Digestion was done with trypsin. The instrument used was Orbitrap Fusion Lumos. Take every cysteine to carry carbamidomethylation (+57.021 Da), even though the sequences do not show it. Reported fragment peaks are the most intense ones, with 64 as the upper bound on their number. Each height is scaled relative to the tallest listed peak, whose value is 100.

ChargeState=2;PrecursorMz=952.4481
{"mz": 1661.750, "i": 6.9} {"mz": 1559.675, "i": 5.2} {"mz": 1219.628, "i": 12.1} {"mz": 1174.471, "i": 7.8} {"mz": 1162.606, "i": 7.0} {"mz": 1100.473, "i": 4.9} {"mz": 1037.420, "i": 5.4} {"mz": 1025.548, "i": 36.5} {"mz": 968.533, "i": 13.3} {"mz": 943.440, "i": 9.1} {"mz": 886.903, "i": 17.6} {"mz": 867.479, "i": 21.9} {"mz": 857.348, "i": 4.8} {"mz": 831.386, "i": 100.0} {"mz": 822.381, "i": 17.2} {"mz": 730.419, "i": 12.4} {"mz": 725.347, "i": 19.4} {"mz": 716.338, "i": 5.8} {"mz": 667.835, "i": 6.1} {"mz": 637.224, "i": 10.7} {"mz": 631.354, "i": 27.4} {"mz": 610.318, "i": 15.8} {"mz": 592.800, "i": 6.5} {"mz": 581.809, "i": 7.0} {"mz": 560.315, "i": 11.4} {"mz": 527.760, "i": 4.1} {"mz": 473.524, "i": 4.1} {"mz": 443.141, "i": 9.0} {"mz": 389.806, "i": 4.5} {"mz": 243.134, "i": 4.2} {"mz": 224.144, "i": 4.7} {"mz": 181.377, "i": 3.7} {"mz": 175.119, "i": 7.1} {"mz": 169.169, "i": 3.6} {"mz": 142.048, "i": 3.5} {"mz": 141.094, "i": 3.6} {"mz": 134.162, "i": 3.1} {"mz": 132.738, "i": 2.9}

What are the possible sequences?
IEPDDDGHGTHVAGTVGAR
Match confidence: very strong, 99%
Also possible: n/a

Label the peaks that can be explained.
831.386 y17 2+, 1025.548 y11, 631.354 y7, 867.479 y9, 725.347 y15 2+, 886.903 y18-H2O 2+, 822.381 y17-H2O 2+, 610.318 y13 2+, 968.533 y10, 730.419 y8, 1219.628 y13, 560.315 y6, 637.224 int PDDDGH, 943.440 precursor-H2O 2+, 443.141 int PDDD, 1174.471 b11, 175.119 y1, 581.809 y12 2+, 1162.606 y12, 1661.750 y17, 667.835 y14 2+, 716.338 y15-H2O 2+, 1037.420 b10, 243.134 b2

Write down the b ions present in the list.
b2, b10 and b11.